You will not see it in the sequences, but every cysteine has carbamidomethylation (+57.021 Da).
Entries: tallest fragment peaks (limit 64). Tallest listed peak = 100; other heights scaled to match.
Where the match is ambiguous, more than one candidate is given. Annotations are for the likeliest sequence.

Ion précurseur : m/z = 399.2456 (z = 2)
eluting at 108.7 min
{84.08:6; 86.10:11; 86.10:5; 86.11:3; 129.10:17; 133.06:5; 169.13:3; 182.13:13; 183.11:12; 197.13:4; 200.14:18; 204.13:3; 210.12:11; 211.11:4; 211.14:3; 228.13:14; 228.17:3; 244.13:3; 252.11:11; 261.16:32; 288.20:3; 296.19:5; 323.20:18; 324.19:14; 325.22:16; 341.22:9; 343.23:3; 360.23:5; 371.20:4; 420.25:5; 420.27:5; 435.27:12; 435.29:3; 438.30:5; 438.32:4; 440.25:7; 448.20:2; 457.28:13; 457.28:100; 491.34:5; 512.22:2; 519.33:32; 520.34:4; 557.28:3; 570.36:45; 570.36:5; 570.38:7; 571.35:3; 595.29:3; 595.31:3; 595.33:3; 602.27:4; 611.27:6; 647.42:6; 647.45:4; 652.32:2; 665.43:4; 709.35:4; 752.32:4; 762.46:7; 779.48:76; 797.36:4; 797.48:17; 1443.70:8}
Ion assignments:
* 133.06 = y1 +N
* 261.16 = y2 +K
* 360.23 = y3 +V
* 457.28 = y4 +P
* 570.36 = y5 +L
* 228.13 = b2 +QV
* 341.22 = b3 +L
* 665.43 = b6 +PVK
* 244.13 = y2-NH3
* 440.25 = y4-NH3
* 210.12 = b2-H2O
* 211.11 = b2-NH3
* 323.20 = b3-H2O
* 324.19 = b3-NH3
* 420.27 = b4-H2O
* 519.33 = b5-H2O
* 647.42 = b6-H2O
* 200.14 = a2
* 797.48 = p
* 169.13 = int. PV-CO
* 197.13 = int. PV
* 211.14 = int. LP
* 325.22 = int. PVK
* 86.10 = imm L/I
Best hit: QVLPVKN
How sure: 0.99
Not ruled out: n/a
Modified residues: none
Molecular formula: C36H64N10O10
Precursor mass error: -5.1 ppm
Explained intensity: 51%
Cleavages seen: 5 of 6
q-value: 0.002
Protein match: Urease subunit beta (ureB, P69996)
Location: 512-518
Observed mass: 796.477 Da
Termini: one end was not made by the enzyme

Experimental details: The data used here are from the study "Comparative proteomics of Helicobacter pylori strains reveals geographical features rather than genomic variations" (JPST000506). Proteins were cut into peptides with trypsin.